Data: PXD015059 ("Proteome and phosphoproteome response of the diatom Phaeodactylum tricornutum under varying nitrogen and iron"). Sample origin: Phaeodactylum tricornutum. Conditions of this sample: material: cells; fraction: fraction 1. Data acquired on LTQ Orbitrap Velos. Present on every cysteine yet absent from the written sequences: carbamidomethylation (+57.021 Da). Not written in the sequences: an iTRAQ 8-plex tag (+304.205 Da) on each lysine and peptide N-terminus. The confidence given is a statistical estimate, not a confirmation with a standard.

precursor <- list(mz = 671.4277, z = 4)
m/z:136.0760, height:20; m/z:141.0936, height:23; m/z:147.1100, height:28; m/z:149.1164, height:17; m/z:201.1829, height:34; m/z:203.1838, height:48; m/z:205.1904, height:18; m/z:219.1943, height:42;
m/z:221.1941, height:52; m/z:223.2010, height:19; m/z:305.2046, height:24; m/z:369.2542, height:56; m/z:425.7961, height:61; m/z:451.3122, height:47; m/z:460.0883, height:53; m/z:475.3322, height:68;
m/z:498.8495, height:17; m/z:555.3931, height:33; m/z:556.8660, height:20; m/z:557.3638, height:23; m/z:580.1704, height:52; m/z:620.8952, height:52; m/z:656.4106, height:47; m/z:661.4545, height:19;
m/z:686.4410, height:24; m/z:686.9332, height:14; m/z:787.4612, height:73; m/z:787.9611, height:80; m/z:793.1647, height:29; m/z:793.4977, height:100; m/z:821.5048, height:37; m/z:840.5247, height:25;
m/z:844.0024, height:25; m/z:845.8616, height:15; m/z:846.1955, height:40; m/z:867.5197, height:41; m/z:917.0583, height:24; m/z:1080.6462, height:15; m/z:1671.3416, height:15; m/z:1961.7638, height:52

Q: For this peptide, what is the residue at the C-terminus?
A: Lysine, K.

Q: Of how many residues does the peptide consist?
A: 12 residues long.

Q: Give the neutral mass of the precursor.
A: That works out to 2681.682 Da: (m/z − 1.00728) × 4.

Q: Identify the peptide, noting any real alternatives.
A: KIVYQAFDIIKK
Certainty: 99%

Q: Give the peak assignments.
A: [(136.0760, "Y immonium"), (369.2542, "b1 2+"), (425.7961, "b2 2+"), (451.3122, "y1"), (475.3322, "b3 2+"), (498.8495, "y3 2+"), (555.3931, "y4 2+"), (556.8660, "b4 2+"), (557.3638, "b4 2+ 13C"), (620.8952, "b5 2+"), (656.4106, "b6 2+"), (686.4410, "y6 2+"), (686.9332, "y6 2+ 13C"), (787.4612, "b8 2+"), (787.9611, "b8 2+ 13C"), (844.0024, "b9 2+"), (867.5197, "y9 2+"), (917.0583, "y10 2+")]

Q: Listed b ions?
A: b1, b2, b3, b4, b5, b6, b8 and b9.

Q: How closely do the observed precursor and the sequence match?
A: The calculated m/z comes out at 671.4302, for an error of -3.8 ppm.